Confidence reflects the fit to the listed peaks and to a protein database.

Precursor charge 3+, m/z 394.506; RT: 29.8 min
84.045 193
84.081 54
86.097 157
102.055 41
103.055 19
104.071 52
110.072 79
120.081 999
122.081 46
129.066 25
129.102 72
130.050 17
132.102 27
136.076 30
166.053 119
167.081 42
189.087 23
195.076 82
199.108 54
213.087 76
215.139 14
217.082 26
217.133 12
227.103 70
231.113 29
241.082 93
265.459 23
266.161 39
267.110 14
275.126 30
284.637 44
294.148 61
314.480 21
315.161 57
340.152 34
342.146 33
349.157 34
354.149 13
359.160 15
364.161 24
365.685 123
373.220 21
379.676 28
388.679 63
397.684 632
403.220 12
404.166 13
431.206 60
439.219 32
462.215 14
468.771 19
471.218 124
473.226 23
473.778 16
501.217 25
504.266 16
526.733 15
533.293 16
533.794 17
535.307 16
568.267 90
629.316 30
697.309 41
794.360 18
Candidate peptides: {"(-17.03)-QEFPEHHKM(+15.99)": "high"}
Modified residues: cyclisation to pyroglutamate on the N-terminus and oxidation on M9
Chemical formula: C52H72N14O16S
Monoisotopic mass: 1180.4971 Da
Intensity explained: 78%
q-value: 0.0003
Peak identities: 166.05 = y1 | 294.15 = y2 | 431.21 = y3 | 568.27 = y4 | 284.64 = y4++ | 697.31 = y5 | 349.16 = y5++ | 794.36 = y6 | 397.68 = y6++ | 265.46 = y6+++ | 471.22 = y7++ | 314.48 = y7+++ | 241.08 = b2 | 504.27 = y4-CH4SO | 340.15 = y5-H2O++ | 365.69 = y6-CH4SO++ | 388.68 = y6-H2O++ | 439.22 = y7-CH4SO++ | 462.22 = y7-H2O++ | 526.73 = y8-H2O++ | 84.05 = a1 | 213.09 = a2 | 199.11 = int. PE-CO | 227.10 = int. PE | 266.16 = int. HK | 267.11 = int. EH | 275.13 = int. HH | 364.16 = int. PEH | 403.22 = int. HHK | 404.17 = int. EHH | 501.22 = int. PEHH | 629.32 = int. PEHHK | 84.08 = Imm-K-NH3 | 102.06 = Imm-E | 110.07 = Imm-H | 120.08 = Imm-F

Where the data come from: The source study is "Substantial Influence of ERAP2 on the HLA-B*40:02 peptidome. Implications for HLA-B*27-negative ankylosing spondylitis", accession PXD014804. The analysed material came from Homo sapiens. Sample details: strain: HMy2.C1R transfected with HLA-B*40:02; material: B lymphoblastoid cells; extract: HLA class I-bound peptides (W6/32 immunoaffinity, acid elution). No protease digestion was performed before the peptides were measured. The fragmentation method was HCD, and the measurements were made on Q Exactive.